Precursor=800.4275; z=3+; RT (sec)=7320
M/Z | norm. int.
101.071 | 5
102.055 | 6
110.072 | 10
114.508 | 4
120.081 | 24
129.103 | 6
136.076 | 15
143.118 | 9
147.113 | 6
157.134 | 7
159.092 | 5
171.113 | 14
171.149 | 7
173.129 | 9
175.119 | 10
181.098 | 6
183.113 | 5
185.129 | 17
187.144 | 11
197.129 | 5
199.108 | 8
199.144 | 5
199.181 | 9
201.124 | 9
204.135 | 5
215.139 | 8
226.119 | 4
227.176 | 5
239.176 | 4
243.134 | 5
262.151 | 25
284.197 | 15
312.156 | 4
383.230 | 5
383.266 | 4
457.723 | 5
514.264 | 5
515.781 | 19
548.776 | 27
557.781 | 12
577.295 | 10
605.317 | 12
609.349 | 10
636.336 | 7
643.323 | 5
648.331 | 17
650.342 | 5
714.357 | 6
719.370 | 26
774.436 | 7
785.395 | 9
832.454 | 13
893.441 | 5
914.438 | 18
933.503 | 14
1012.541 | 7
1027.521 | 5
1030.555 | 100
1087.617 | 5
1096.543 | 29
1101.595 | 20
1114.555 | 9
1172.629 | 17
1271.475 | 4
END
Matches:
* WTVQQAAELSIAAPTIAASLDSR: very high, 99%
Formula: C105H171N29O35
Calculated monoisotopic mass: 2398.2492 Da
Precursor error: +4.8 ppm
Backbone bonds with an ion: 16 of 22
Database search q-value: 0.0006
Precursor neutral mass: 2398.261 Da
Residues whose order the peaks leave open: W1-Q5, S19-D21
Peak labels:
y1+	175.119
y2+	262.151
y5+	577.295
y6+	648.331
y7+	719.370
y8+	832.454
y9+	933.503
y10+	1030.555
y10++	515.781
y11+	1101.595
y12+	1172.629
b5+	643.323
b6+	714.357
b7+	785.395
b8+	914.438
b9+	1027.521
b10+	1114.555
y10-H2O+	1012.541
b10-H2O+	1096.543
internal IA-CO	157.134
internal PT-CO	171.113
internal TV-CO	173.129
internal PT-H2O	181.098
internal TV-H2O	183.113
internal IA	185.129
internal TI-CO	187.144
internal TI-H2O	197.129
internal PT	199.108
internal TV	201.124
internal TI	215.139
internal EL	243.134
internal APTI	383.230
imm. Q	101.071
imm. E	102.055
imm. W	159.092

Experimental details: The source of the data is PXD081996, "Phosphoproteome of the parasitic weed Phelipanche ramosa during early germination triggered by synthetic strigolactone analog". Cleaved with trypsin. Mass spectrometer Orbitrap Exploris 240, fragmentation HCD.